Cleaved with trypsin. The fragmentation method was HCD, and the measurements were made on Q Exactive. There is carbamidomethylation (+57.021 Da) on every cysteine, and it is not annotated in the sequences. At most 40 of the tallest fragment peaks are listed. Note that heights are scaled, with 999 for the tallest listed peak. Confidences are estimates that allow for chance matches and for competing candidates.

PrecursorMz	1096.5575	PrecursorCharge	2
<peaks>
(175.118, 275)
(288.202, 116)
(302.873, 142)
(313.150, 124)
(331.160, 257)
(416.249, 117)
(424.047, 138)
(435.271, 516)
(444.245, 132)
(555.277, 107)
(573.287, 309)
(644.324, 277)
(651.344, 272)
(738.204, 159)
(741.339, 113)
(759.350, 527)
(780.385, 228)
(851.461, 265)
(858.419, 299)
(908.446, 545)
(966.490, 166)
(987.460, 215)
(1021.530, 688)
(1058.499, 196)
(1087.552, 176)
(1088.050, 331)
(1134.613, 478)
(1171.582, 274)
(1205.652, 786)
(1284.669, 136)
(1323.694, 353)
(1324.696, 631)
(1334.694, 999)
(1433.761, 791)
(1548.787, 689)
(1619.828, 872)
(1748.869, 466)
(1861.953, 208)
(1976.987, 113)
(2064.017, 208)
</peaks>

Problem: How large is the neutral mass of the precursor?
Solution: The neutral mass is 2191.100 Da, from (m/z − 1.00728) × 2.

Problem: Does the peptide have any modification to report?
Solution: Yes, specifically deamidation on N7.

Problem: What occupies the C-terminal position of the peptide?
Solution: Arginine [R].

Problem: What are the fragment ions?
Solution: y11 1334.694, y14 1619.828, y12 1433.761, y10 1205.652, y13 1548.787, y8 1021.530, y7 908.446, b7 759.350, y3 435.271, y9 1134.613, y15 1748.869, parent-NH3(2+) 1088.050, b5 573.287, b8 858.419, b6 644.324, y1 175.118, b11 1171.582, y5 651.344, b3 331.160, y6 780.385, b9 987.460, y16 1861.953, y18 2064.017, b10 1058.499, parent-H2O(2+) 1087.552, b12 1284.669, b4 444.245, b3-H2O 313.150, a4 416.249, y2 288.202, y17 1976.987, b7-H2O 741.339, b5-H2O 555.277

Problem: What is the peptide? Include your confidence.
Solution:
1. KSDLEAN(+0.98)VEALIQETDFLR (prob. 0.99)

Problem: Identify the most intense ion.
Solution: For m/z 1334.694, the assignment is y11: the last 11 residues (EALIQETDFLR), charge 1+.

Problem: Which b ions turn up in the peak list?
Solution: b3, b4, b5, b6, b7, b8, b9, b10, b11 and b12.